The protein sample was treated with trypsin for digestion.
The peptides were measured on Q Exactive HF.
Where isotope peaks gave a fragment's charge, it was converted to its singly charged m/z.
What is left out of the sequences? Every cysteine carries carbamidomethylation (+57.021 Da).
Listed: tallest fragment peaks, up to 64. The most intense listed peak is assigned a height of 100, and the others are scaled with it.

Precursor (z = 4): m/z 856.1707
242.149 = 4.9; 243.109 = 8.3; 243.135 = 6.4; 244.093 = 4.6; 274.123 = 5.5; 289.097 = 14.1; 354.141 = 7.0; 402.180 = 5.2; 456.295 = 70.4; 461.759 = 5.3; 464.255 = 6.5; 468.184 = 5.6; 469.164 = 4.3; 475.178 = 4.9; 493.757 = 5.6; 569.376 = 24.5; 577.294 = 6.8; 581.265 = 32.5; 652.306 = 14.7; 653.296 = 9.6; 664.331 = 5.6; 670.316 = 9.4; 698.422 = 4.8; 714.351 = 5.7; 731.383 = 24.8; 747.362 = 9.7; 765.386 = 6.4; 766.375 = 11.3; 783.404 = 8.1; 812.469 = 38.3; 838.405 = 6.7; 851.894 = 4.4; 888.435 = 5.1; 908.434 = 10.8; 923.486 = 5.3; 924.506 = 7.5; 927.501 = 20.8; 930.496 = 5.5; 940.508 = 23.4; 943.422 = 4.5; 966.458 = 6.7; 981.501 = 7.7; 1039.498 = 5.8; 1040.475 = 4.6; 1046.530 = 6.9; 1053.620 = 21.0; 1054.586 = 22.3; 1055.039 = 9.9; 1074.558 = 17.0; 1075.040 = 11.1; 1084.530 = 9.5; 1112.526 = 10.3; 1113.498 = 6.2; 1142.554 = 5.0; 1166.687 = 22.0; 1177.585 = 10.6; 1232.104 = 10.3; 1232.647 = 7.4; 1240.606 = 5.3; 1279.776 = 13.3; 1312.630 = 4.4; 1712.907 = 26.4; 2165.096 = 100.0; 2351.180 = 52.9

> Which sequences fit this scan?
ENGANLAICQWGFDDEANHLLLQNELPAIR
Estimated confidence: high, 99%
Also possible: none

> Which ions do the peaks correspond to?
2165.10 y19
456.30 y4
2351.18 y20
812.47 y7
581.27 b6-H2O
569.38 y5
940.51 y8
1166.69 y10
1053.62 y9
1074.56 y19-NH3^2
652.31 b7-H2O
289.10 int. CQ
1279.78 y11
766.38 b8-NH3
653.30 b7-NH3
670.32 b7
243.11 int. QN
783.40 b8
354.14 b4-H2O
243.14 int. EL
765.39 b8-H2O
468.18 b5-H2O
274.12 int. IC
461.76 y8-H2O^2
923.49 y16^2
402.18 int. ICQ
475.18 int. CQW
242.15 int. LQ
698.42 y6
244.09 b2
943.42 b9
469.16 b5-NH3

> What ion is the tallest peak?
The ion observed at m/z 2165.096 is y19. It represents the last 19 residues (GFDDEANHLLLQNELPAIR), charge 1+.